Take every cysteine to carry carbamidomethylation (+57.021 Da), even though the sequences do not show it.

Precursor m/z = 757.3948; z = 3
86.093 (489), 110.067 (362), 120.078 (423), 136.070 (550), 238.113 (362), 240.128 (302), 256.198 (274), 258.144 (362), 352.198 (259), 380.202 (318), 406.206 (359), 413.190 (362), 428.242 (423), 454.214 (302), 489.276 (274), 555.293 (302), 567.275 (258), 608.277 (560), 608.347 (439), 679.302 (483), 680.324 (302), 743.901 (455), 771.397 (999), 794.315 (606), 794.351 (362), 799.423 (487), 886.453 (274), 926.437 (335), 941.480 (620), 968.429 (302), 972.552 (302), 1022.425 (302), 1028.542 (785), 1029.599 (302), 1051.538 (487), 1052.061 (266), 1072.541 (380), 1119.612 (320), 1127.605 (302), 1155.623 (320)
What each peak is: 608.347 = y5; 771.397 = y6 +Y; 1028.542 = y9 +SGL; 1127.605 = y10 +V; 1072.541 = b11; 555.293 = y10-H2O^2+; 258.144 = int(SAV); 120.078 = immonium F
What it could be:
1. LTESLAMAPASAVSGLYFSNLK, 60%
2. something else, 40%
Neutral mass: 2269.163 Da

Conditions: The sample derives from Homo sapiens. Sample conditions: material: induced pluripotent stem cells; strain: 32R1-P32. The peptides result from digestion with trypsin. Measured on TripleTOF 5600.